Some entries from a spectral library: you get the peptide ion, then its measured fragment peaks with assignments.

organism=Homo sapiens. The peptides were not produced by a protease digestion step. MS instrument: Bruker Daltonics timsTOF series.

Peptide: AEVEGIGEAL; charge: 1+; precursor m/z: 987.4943
| 258.105 | 11 | <GEA internal>
| 286.137 | 10 | <VEG internal>
| 300.148 | 16 | <b3>
| 339.161 | 11 |
| 357.168 | 17 | <EGIG internal>
| 369.135 | 17 |
| 371.187 | 19 | <y4-H2O>
| 387.147 | 12 |
| 389.198 | 10 | <y4>
| 397.163 | 12 |
| 399.221 | 11 | <VEGI internal>
| 411.186 | 13 |
| 427.296 | 12 |
| 428.206 | 9 |
| 429.191 | 17 | <b4>
| 440.206 | 14 |
| 443.168 | 12 |
| 455.204 | 13 |
| 458.217 | 10 | <a5>
| 468.204 | 32 | <b5-H2O>
| 471.230 | 10 |
| 482.219 | 13 |
| 483.239 | 39 |
| 484.222 | 9 |
| 486.214 | 86 | <b5>
| 500.231 | 55 |
| 502.283 | 37 | <y5>
| 510.249 | 28 |
| 528.262 | 31 |
| 539.244 | 25 |
| 541.295 | 16 | <y6-H2O>
| 543.232 | 14 |
| 554.277 | 45 |
| 555.289 | 17 |
| 557.252 | 21 |
| 559.301 | 50 | <y6>
| 570.234 | 14 |
| 571.306 | 97 | <a6>
| 581.291 | 33 | <b6-H2O>
| 585.280 | 17 |
| 599.299 | 71 | <b6>
| 610.295 | 13 |
| 628.304 | 18 |
| 638.318 | 25 | <b7-H2O>
| 656.320 | 52 | <b7>
| 668.284 | 10 |
| 670.333 | 10 | <y7-H2O>
| 682.327 | 10 |
| 686.289 | 18 |
| 688.348 | 43 | <y7>
| 739.339 | 10 |
| 741.352 | 23 |
| 743.313 | 17 |
| 757.332 | 46 |
| 767.354 | 27 | <b8-H2O>
| 785.361 | 100 | <b8>
| 787.416 | 17 | <y8>
| 801.381 | 9 |
| 811.368 | 15 |
| 838.387 | 25 | <b9-H2O>
| 856.398 | 57 | <b9>
| 870.439 | 10 |
| 968.496 | 11 |
| 969.486 | 41 | <precursor-H2O>
Confidence: confident

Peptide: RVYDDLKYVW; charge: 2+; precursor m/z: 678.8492
| 235.140 | 2 |
| 304.161 | 4 | <y2>
| 346.129 | 1 |
| 419.236 | 2 | <b3>
| 446.233 | 2 |
| 450.224 | 1 |
| 486.260 | 3 |
| 495.262 | 4 |
| 517.268 | 2 |
| 534.262 | 1 | <b4>
| 535.269 | 3 |
| 554.286 | 1 |
| 554.804 | 2 |
| 577.301 | 4 | <y4-H2O>
| 579.313 | 1 |
| 591.346 | 1 |
| 601.266 | 1 |
| 610.306 | 1 |
| 632.261 | 2 | <b5-NH3>
| 649.288 | 24 | <b5>
| 667.327 | 2 |
| 669.352 | 1 |
| 671.327 | 1 |
| 708.397 | 2 | <y5>
| 713.917 | 1 |
| 734.373 | 3 | <a6>
| 737.084 | 1 |
| 749.381 | 1 |
| 751.354 | 2 |
| 761.379 | 1 |
| 762.372 | 29 | <b6>
| 779.397 | 13 |
| 782.352 | 1 |
| 784.353 | 1 |
| 823.615 | 1 |
| 828.894 | 1 |
| 850.911 | 1 |
| 874.457 | 2 |
| 890.468 | 23 | <b7>
| 894.505 | 1 |
| 935.268 | 1 |
| 944.477 | 1 |
| 964.456 | 1 |
| 989.529 | 3 |
| 1011.527 | 1 |
| 1025.540 | 9 | <a8>
| 1035.504 | 14 |
| 1053.530 | 43 | <b8>
| 1107.552 | 1 |
| 1124.584 | 19 | <a9>
| 1152.593 | 39 | <b9>
| 1170.617 | 2 |
| 1310.688 | 4 |
| 1338.682 | 6 |
| 1356.684 | 100 | <precursor>
| 1362.312 | 2 |
| 1552.754 | 2 |
| 1606.768 | 1 |
| 1731.848 | 2 |
| 2044.881 | 1 |
| 2242.159 | 1 |
Confidence: confident

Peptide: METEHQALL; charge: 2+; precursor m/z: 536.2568
| 353.153 | 10 |
| 378.647 | 9 | <b6^2>
| 381.148 | 10 |
| 403.202 | 12 |
| 471.223 | 16 |
| 473.169 | 6 | <b4-H2O>
| 496.205 | 28 | <TEHQ internal>
| 500.229 | 8 |
| 514.248 | 12 |
| 527.766 | 10 |
| 528.223 | 22 |
| 545.326 | 14 |
| 551.294 | 10 |
| 567.247 | 25 |
| 569.312 | 6 |
| 580.239 | 6 |
| 581.318 | 14 | <y5>
| 585.243 | 11 |
| 600.237 | 8 | <a5>
| 602.252 | 11 |
| 608.319 | 11 |
| 625.251 | 15 |
| 628.235 | 19 | <b5>
| 645.258 | 9 |
| 668.302 | 9 |
| 678.276 | 9 |
| 680.332 | 19 |
| 693.391 | 9 |
| 695.301 | 10 |
| 696.291 | 21 |
| 698.290 | 9 |
| 710.368 | 13 | <y6>
| 713.336 | 16 |
| 725.305 | 6 |
| 726.349 | 13 |
| 738.350 | 8 |
| 739.260 | 6 | <b6-NH3>
| 756.290 | 30 | <b6>
| 769.344 | 10 |
| 782.351 | 7 |
| 784.403 | 12 |
| 792.375 | 7 |
| 794.391 | 13 | <y7-NH3>
| 796.369 | 8 |
| 799.334 | 22 | <a7>
| 809.367 | 17 |
| 810.310 | 13 | <b7-NH3>
| 811.422 | 19 | <y7>
| 812.400 | 42 |
| 824.365 | 16 |
| 827.330 | 84 | <b7>
| 827.418 | 17 |
| 829.450 | 17 |
| 842.452 | 7 |
| 912.419 | 15 | <a8>
| 923.453 | 8 | <y8-NH3>
| 924.393 | 9 |
| 939.479 | 9 |
| 940.419 | 34 | <b8>
| 942.443 | 9 |
| 959.435 | 12 |
| 1070.541 | 8 |
| 1072.535 | 100 |
| 1081.621 | 7 |
Confidence: confident

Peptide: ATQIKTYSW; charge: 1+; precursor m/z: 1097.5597
| 242.156 | 3 |
| 283.135 | 11 |
| 292.128 | 3 | <y2>
| 301.146 | 20 | <b3>
| 352.147 | 2 | <TYS internal>
| 370.237 | 2 | <QIK internal>
| 386.237 | 11 | <a4>
| 396.228 | 2 | <b4-H2O>
| 402.183 | 3 |
| 414.227 | 29 | <b4>
| 427.293 | 2 |
| 454.260 | 2 |
| 462.231 | 3 |
| 480.245 | 4 | <KTYS internal>
| 490.222 | 3 |
| 508.242 | 2 |
| 524.315 | 2 | <b5-H2O>
| 542.324 | 18 | <b5>
| 547.251 | 3 |
| 565.261 | 2 |
| 572.339 | 2 |
| 575.311 | 2 |
| 581.332 | 9 |
| 599.339 | 3 |
| 600.309 | 2 |
| 607.350 | 16 |
| 615.375 | 4 | <a6>
| 625.361 | 33 | <b6-H2O>
| 634.356 | 2 |
| 643.373 | 97 | <b6>
| 660.335 | 2 |
| 666.322 | 6 | <y5-H2O>
| 679.369 | 2 |
| 684.332 | 60 | <y5>
| 694.312 | 2 |
| 703.374 | 2 |
| 705.377 | 3 |
| 721.379 | 3 |
| 730.406 | 2 |
| 742.404 | 2 |
| 745.383 | 2 |
| 761.414 | 2 |
| 762.402 | 6 |
| 765.385 | 2 |
| 770.384 | 2 |
| 778.441 | 13 | <a7>
| 788.425 | 63 | <b7-H2O>
| 790.427 | 5 |
| 797.413 | 26 | <y6>
| 806.434 | 100 | <b7>
| 849.445 | 2 |
| 858.453 | 5 |
| 865.476 | 6 | <a8>
| 875.457 | 27 | <b8-H2O>
| 893.467 | 67 | <b8>
| 911.470 | 8 |
| 925.476 | 6 | <y7>
| 1026.503 | 5 | <y8>
| 1033.543 | 2 |
| 1043.533 | 2 |
| 1052.545 | 3 |
| 1062.529 | 2 |
| 1079.548 | 35 | <precursor-H2O>
| 1080.534 | 6 | <precursor-NH3>
Confidence: confident

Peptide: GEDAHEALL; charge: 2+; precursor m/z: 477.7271
| 267.102 | 2 | <HE internal>
| 276.135 | 2 |
| 278.122 | 3 |
| 324.124 | 4 | <DAH internal>
| 338.145 | 7 | <AHE internal>
| 354.148 | 3 |
| 370.157 | 1 |
| 389.669 | 3 |
| 397.678 | 1 |
| 398.182 | 5 |
| 409.179 | 6 | <AHEA internal>
| 423.233 | 2 |
| 425.173 | 3 |
| 447.161 | 2 |
| 451.230 | 3 | <HEAL internal>
| 453.168 | 15 | <EDAH internal>
| 465.175 | 2 |
| 468.760 | 2 |
| 470.194 | 2 |
| 482.193 | 4 | <a5>
| 492.176 | 1 | <b5-H2O>
| 496.213 | 2 |
| 510.191 | 15 | <b5>
| 524.208 | 19 |
| 564.198 | 4 |
| 578.255 | 3 |
| 581.232 | 1 |
| 582.210 | 5 |
| 593.232 | 1 |
| 595.299 | 2 |
| 599.279 | 2 |
| 609.298 | 4 |
| 611.240 | 7 | <a6>
| 621.215 | 7 |
| 624.274 | 2 |
| 635.233 | 4 |
| 637.287 | 20 |
| 639.232 | 54 | <b6>
| 653.250 | 2 |
| 664.274 | 3 |
| 666.302 | 2 |
| 679.306 | 3 |
| 679.368 | 3 |
| 682.279 | 21 | <a7>
| 686.294 | 2 |
| 692.259 | 8 | <b7-H2O>
| 694.306 | 9 |
| 707.310 | 2 |
| 709.293 | 2 |
| 710.269 | 100 | <b7>
| 726.415 | 2 |
| 750.366 | 4 | <y7-H2O>
| 752.315 | 5 |
| 754.341 | 2 |
| 765.412 | 2 |
| 766.335 | 3 |
| 768.382 | 17 | <y7>
| 778.331 | 4 |
| 795.356 | 22 | <a8>
| 805.340 | 6 | <b8-H2O>
| 807.362 | 4 |
| 823.350 | 49 | <b8>
| 835.404 | 2 |
| 1283.607 | 3 |
Confidence: confident